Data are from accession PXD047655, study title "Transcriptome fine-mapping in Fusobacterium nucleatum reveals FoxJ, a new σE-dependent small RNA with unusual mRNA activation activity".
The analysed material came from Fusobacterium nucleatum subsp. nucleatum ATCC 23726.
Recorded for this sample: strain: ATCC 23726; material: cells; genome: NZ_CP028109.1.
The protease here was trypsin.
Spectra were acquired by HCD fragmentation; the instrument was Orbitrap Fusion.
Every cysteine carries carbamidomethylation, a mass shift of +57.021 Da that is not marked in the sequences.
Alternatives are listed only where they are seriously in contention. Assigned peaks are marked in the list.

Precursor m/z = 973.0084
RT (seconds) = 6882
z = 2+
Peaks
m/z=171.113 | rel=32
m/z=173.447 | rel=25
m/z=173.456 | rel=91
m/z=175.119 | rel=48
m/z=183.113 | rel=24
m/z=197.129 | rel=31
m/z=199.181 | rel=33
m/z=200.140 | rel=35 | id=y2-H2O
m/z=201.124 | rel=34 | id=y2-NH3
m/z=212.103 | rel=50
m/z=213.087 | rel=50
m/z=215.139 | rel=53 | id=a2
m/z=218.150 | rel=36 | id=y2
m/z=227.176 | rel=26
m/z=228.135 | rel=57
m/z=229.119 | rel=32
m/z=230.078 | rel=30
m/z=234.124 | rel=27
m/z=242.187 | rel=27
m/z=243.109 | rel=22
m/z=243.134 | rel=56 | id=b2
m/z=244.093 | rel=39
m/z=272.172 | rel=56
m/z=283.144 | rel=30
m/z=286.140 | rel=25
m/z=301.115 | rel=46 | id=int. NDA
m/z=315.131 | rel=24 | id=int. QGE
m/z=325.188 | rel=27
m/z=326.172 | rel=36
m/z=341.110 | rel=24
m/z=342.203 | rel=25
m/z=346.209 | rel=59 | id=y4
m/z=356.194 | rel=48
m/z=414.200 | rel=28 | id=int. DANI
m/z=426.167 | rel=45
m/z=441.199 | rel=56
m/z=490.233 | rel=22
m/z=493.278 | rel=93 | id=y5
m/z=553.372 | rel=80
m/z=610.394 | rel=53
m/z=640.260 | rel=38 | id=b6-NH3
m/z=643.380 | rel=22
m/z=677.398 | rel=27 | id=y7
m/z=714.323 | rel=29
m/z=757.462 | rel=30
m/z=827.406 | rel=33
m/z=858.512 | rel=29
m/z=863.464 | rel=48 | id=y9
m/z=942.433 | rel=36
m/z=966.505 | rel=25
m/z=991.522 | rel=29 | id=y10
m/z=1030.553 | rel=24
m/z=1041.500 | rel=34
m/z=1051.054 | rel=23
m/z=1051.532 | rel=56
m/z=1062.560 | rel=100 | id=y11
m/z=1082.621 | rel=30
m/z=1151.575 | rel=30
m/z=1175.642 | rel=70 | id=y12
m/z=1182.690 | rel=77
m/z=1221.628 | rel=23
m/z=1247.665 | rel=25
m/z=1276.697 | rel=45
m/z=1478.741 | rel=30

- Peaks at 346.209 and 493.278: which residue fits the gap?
  The peaks are 147.069 apart, matching phenylalanine (F) with residue mass 147.068.

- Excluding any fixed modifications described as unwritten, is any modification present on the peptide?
  Negative.

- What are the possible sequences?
  IENDANIIAQGEAIFGAAK
Confidence: 99%
Competing matches: none

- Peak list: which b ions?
  b2.

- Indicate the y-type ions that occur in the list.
  y2, y4, y5, y7, y9, y10, y11 and y12.